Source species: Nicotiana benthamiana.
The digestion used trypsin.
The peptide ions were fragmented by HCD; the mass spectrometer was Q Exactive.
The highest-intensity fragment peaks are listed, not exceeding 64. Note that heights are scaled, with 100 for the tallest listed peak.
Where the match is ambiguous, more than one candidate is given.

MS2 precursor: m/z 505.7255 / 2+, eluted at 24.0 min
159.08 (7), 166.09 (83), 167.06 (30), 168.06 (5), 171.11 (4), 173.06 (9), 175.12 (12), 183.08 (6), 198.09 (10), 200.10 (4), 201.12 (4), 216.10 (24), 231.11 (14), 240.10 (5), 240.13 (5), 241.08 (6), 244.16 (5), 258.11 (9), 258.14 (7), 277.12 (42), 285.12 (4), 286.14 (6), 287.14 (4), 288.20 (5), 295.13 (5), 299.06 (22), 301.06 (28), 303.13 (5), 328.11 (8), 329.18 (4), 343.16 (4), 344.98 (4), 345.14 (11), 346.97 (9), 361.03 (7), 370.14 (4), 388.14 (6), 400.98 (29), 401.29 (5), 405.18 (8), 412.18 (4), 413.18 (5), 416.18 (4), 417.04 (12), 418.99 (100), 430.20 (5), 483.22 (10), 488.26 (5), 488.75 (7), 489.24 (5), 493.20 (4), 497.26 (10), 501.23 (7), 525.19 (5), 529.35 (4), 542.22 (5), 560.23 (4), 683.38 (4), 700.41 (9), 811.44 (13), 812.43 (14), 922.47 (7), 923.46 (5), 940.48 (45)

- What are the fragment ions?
  m/z 166.09: y1
m/z 295.13: y2
m/z 173.06: b2
m/z 286.14: b3
m/z 343.16: b4
m/z 430.20: b5
m/z 501.23: b6
m/z 277.12: y2-H2O
m/z 405.18: y3-H2O
m/z 493.20: y4-NH3
m/z 412.18: b5-H2O
m/z 483.22: b6-H2O
m/z 258.14: a3
m/z 198.09: GSA-H2O internal
m/z 216.10: GSA internal
m/z 287.14: ASQ internal
m/z 303.13: GSAS internal
m/z 329.18: IGSA internal
m/z 345.14: SQE internal
m/z 416.18: ASQE internal

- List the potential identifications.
  1) GDIGSASQEF (99%)